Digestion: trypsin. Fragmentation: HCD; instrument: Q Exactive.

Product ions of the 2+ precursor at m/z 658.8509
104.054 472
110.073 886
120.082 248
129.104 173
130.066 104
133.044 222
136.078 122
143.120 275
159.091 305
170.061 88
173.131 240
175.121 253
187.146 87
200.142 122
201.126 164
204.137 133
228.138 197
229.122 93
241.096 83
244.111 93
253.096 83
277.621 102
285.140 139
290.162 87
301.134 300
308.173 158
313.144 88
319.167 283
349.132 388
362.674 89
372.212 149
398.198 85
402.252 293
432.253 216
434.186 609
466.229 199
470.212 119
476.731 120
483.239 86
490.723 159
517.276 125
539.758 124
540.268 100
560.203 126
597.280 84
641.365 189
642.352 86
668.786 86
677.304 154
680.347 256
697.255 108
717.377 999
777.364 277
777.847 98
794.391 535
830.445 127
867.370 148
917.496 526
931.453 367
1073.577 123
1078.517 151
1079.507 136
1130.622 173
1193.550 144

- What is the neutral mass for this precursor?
  1315.687 Da, from (m/z − 1.00728) × 2.

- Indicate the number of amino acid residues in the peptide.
  Its length is 12 residues.

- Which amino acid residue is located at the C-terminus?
  Arginine (R)

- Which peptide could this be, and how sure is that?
  WGGVSIPNSPFR 0.99

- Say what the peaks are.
  175.121  y1
717.377  y6
917.496  y8
1073.577  y10
1130.622  y11
244.111  b2
301.134  b3
794.391  b8-NH3
120.082  immonium F
159.091  immonium W